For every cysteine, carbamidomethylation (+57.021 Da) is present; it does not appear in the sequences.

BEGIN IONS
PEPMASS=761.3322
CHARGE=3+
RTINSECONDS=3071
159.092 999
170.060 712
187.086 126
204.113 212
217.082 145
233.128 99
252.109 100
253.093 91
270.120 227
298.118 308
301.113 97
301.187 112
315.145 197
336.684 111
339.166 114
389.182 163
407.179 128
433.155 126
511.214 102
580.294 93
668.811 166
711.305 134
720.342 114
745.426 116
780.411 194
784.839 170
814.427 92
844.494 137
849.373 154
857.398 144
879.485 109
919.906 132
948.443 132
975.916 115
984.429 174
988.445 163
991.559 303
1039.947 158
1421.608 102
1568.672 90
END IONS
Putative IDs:
  WQEGNVFSCSVMHEALHNH (99%)
Modified residues: only the fixed ones
Chemical formula: C98H140N30O30S2
Calculated monoisotopic mass: 2280.9793 Da
Precursor error: -2.0 ppm
Bonds covered: 9 of 18
Protein match: Immunoglobulin heavy constant gamma 4 (IGHG4, P01861)
Measured neutral mass: 2280.975 Da
Order not shown by the fragments: W1-Q2, G4-V6, S8-V11, E14-L16, N18-H19
Fragment matches: immonium W 159.092, y2-H2O 252.109, y2-NH3 253.093, y2 270.120, b2-NH3 298.118, internal EGN 301.113, b2 315.145, y3 407.179, y12^2+ 711.305, y6 720.342, y13^2+ 784.839, y7 857.398, y16^2+ 919.906, y17-NH3^2+ 975.916, y17^2+ 984.429, y8 988.445, y18-NH3^2+ 1039.947, y12 1421.608, y13 1568.672

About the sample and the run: The material is from Homo sapiens. Sample details: material: serum antibodies; clinical group: pemphigus; extract: desmoglein affinity-purified (bound) fraction; method: LC-MS/MS, Q Exactive Plus. Fragmentation type: HCD.